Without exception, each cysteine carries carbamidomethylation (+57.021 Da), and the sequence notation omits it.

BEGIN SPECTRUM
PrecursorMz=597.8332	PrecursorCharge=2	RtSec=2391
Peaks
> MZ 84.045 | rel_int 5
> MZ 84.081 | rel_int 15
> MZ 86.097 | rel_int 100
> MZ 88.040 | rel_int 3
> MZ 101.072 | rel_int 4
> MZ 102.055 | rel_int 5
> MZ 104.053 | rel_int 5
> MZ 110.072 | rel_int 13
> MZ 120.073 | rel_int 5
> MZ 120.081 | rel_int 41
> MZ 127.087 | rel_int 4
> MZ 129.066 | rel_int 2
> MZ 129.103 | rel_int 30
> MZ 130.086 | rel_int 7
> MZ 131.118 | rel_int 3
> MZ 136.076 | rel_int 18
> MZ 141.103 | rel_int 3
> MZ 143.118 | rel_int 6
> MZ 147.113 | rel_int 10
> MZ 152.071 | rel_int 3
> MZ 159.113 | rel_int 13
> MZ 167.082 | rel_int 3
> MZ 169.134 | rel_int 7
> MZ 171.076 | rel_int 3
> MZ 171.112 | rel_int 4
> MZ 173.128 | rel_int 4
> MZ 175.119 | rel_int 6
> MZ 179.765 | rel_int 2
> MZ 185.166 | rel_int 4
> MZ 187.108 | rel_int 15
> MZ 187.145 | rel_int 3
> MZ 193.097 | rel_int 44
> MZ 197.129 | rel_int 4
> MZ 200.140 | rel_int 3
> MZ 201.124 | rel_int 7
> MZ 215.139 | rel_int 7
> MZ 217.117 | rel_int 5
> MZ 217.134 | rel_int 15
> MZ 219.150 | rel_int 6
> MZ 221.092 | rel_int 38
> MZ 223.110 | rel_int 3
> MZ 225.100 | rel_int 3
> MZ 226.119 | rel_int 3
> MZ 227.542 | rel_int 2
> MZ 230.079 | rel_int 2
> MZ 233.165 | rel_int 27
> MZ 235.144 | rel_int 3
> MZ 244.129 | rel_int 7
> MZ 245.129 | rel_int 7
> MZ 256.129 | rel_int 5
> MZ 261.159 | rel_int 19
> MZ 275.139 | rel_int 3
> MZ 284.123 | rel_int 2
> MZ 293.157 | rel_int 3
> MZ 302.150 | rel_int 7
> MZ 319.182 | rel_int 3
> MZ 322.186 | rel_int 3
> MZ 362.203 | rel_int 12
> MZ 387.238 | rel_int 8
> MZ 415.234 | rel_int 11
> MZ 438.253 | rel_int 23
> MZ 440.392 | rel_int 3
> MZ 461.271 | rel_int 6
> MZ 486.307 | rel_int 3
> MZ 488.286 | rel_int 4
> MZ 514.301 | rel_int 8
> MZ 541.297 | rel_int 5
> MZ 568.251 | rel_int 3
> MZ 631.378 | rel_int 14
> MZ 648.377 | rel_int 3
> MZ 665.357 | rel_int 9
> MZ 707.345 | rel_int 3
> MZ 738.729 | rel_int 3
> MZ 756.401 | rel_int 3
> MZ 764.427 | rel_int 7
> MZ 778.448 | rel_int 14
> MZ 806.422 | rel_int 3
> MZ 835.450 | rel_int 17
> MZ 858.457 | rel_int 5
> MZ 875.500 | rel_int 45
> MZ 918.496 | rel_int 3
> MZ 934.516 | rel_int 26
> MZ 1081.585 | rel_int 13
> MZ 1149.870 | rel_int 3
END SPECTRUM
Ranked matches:
- GYVPFGLVTNK, 99%
Chemical formula: C57H87N13O15
Error: +6.2 ppm
Bonds covered: 8 of 10
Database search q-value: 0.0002
Measured neutral mass: 1193.652 Da
Order taken from the database: G1-Y2, G6-L7
Peak labels:
84.081 imm K-NH3
86.097 imm L/I
120.081 imm F
129.103 y1-H2O
130.086 y1-NH3
136.076 imm Y
143.118 int GL-CO
147.113 y1
169.134 int VP-CO
171.112 int GL
173.128 int VT-CO
193.097 a2
197.129 int VP
201.124 int VT
217.134 int PF-CO
221.092 b2
244.129 y2-NH3
245.129 int PF
261.159 y2
302.150 b3-H2O
362.203 y3
415.234 int PFGL
438.253 y8(2+)
461.271 y4
514.301 int PFGLV
631.378 y6
778.448 y7
875.500 y8

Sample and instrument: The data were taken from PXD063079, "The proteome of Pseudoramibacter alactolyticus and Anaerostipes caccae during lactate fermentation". Species listed for the study: Anaerostipes caccae and Pseudoramibacter alactolyticus. Sample conditions: material: cells; time: mid-exponential phase. Digestion: trypsin. The peptide ions were fragmented by HCD; the mass spectrometer was Q Exactive.